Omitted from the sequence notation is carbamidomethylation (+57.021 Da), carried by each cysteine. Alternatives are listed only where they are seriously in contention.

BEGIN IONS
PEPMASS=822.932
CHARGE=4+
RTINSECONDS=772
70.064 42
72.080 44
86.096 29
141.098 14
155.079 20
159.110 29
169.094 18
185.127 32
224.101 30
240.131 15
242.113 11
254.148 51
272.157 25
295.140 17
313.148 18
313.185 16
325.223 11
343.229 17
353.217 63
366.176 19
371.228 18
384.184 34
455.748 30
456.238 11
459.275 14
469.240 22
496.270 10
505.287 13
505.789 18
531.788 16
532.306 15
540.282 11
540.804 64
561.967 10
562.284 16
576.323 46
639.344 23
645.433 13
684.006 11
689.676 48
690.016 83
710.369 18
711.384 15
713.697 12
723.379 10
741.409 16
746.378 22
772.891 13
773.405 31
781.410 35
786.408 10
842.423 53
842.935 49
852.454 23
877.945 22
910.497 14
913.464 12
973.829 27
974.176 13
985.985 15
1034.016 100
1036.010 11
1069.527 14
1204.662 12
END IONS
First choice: LASVPSGGAVAVAAAPGSAAPAAGSAPAAAEEKKEEK (very likely)
Backbone bonds with an ion: 9 of 36
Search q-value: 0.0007
Measured neutral mass: 3287.699 Da
Order not fixed by the main ion series: L1-A2, P5-A11, V12-A14, P16-S18, P21-K37
Peak assignments:
842.423 → y17++
561.967 → y17+++
877.945 → y18++ +A
913.464 → y19++ +A
1034.016 → y22++ +PGS
689.676 → y22+++
1069.527 → y23++ +A
185.127 → b2+ +LA
272.157 → b3+ +S
371.228 → b4+ +V
910.497 → b11+
773.405 → y6-NH3+
254.148 → b3-H2O+
353.217 → b4-H2O+
1204.662 → b15-H2O+
343.229 → a4+
224.101 → int. PSG-H2O
240.131 → int. AAP
242.113 → int. PSG
313.148 → int. APGS
313.185 → int. AVAA
384.184 → int. PGSAA
469.240 → int. PSGGAV
70.064 → immonium P
72.080 → immonium V
86.096 → immonium L/I
690.016 → y22+++ M+1

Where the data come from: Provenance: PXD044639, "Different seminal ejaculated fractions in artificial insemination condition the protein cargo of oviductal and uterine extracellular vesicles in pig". The sample derives from Sus scrofa domesticus. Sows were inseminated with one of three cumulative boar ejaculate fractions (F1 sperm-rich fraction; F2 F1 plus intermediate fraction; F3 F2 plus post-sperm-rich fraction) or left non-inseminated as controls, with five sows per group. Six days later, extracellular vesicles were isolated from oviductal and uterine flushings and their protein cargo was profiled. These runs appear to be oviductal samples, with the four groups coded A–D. Sample conditions: strain: Large White x Landrace crossbred sows; time: day 6 after onset of estrus or insemination; method: Agilent 6550 Q-TOF, reversed-phase C18, positive ESI, auto MS/MS. The proteins had been digested by trypsin. Fragmentation mode: CID.